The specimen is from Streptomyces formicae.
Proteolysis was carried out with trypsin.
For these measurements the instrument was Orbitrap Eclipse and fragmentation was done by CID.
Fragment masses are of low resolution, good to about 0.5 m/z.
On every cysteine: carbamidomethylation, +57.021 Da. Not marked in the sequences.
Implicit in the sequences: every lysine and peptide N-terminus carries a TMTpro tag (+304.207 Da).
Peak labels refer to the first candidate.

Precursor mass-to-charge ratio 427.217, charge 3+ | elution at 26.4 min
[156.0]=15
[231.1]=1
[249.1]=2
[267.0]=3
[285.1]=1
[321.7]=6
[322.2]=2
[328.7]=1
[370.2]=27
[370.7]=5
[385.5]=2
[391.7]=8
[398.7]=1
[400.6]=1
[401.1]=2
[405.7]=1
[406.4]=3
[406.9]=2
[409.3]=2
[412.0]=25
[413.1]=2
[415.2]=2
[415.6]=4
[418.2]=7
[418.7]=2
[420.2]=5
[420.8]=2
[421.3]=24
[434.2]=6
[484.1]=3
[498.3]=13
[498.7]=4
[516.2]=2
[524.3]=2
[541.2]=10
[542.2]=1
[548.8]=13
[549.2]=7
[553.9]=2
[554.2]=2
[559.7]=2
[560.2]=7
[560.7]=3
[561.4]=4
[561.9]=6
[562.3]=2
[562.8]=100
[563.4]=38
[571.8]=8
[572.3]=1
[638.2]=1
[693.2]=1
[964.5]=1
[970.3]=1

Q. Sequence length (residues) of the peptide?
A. Residue count: 8.

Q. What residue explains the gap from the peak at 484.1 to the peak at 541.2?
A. Observed 57.1, residue mass 57.0, matched to glycine (G).

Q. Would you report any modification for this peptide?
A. No, nothing to report.

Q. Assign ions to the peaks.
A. 562.8 [b7^2], 370.2 [b3^2], 421.3 [precursor-18^3], 156.0 [y1], 498.3 [b6^2], 541.2 [y5], 434.2 [b5^2], 267.0 [y2-18], 484.1 [y4], 542.2 [y5+i]

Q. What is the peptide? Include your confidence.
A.
1) RYDGAQEH (confidence 99%)

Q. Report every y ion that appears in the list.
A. y1, y4 and y5.

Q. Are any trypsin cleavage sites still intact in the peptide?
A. The missed-cleavage count is 1, with no cut after R1.

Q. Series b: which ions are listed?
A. b3, b5, b6 and b7.

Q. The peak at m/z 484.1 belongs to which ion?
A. m/z 484.1 is assigned as y4, that is, the last 4 residues (AQEH), charge 1+.